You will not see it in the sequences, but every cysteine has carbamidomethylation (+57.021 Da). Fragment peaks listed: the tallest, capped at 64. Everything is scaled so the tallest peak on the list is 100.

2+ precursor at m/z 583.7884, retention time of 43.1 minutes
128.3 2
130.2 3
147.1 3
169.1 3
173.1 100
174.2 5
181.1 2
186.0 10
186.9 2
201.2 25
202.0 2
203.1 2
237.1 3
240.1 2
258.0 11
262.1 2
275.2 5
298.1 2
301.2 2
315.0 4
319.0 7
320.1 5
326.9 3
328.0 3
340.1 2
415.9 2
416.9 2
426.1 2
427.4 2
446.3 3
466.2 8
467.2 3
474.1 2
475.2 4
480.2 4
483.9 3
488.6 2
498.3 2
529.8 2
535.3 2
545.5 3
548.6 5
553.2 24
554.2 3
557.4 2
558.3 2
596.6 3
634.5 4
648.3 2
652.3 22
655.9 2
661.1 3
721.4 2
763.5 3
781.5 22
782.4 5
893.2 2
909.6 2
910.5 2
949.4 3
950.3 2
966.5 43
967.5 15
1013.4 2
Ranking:
1. SLGQEVSFGDK: confident
PTMs: none
Formula: C50H79N13O19
Monoisotopic mass: 1165.5615 Da
Precursor error: +0.6 ppm
Bonds covered: 9 of 10
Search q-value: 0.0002
Precursor neutral mass: 1165.562 Da
Residues the ladder does not order: S1-L2
Labelled peaks: 147.1 y1, 173.1 a2, 201.2 b2, 240.1 b3-H2O, 258.0 b3, 262.1 y2, 301.2 y3-H2O, 319.0 y3, 466.2 y4, 467.2 y4 iso1, 535.3 y5-H2O, 553.2 y5, 554.2 y5 iso1, 652.3 y6, 781.5 y7, 782.4 y7 iso1, 909.6 y8, 949.4 y9-NH3, 950.3 y9-NH3 iso1, 966.5 y9, 967.5 y9 iso1

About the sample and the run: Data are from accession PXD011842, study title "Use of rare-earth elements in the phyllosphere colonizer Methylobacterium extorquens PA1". The sample is from Methylorubrum extorquens PA1. The sample: strain: PA1; material: bacterial cells. The proteins had been digested by trypsin. Instrument = Orbitrap Fusion; fragmentation = HCD. The fragment scans are low resolution (about ±0.5 m/z).